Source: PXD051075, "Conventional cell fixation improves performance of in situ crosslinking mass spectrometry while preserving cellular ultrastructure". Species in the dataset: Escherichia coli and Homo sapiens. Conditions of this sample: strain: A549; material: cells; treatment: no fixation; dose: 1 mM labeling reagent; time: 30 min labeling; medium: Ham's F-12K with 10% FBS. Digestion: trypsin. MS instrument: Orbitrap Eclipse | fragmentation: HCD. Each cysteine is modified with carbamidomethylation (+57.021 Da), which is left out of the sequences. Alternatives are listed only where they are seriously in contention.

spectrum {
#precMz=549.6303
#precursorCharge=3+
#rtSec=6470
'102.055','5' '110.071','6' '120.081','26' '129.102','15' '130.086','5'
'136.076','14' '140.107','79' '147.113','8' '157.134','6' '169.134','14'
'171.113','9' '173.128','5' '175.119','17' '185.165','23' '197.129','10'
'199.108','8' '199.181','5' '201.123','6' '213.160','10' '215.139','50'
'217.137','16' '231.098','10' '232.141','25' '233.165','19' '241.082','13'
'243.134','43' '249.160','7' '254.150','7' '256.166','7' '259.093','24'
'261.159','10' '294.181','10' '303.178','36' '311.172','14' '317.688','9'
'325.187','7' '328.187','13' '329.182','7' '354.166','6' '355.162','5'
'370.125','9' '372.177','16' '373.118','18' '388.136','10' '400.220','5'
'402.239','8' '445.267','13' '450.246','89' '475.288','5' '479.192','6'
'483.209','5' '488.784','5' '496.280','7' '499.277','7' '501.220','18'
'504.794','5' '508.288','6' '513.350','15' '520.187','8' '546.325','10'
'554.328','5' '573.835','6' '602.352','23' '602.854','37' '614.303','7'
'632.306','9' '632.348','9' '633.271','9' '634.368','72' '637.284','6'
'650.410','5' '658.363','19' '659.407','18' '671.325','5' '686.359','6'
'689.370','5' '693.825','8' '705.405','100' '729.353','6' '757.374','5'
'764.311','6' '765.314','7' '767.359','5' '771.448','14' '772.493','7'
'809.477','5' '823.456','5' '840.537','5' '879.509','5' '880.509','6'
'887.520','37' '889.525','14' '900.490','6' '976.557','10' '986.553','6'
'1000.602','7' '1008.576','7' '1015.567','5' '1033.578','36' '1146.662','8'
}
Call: IEEELGSK[+56.0262]AK[+56.0262]FAGR
Probability: 90%
Chemical formula: C73H119N19O24; Monoisotopic mass: 1645.8675 Da; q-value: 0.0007; Protein's organism: Homo sapiens; Neutral mass: 1645.869 Da
Peak assignments:
imm E 102.055
imm F 120.081
internal LG 171.113
y1+ 175.119
a2+ 215.139
internal EE-CO 231.098
y2+ 232.141
internal EE-H2O 241.082
b2+ 243.134
internal K[+56.0262]A 256.166
internal EE 259.093
y3+ 303.178
internal GSK[+56.0262]-H2O 311.172
y5++ 317.688
internal GSK[+56.0262] 329.182
b3-H2O+ 354.166
internal EEE-H2O 370.125
b3+ 372.177
internal EEE 388.136
internal GSK[+56.0262]A 400.220
y7++ 445.267
y4+ 450.246
b4-H2O+ 483.209
y8++ 488.784
b4+ 501.220
y9-H2O++ 508.288
y10++ 573.835
b5+ 614.303
y5+ 634.368
b6+ 671.325
y6+ 705.405
y7+ 889.525
y8+ 976.557
y9-H2O+ 1015.567
y9+ 1033.578
y10+ 1146.662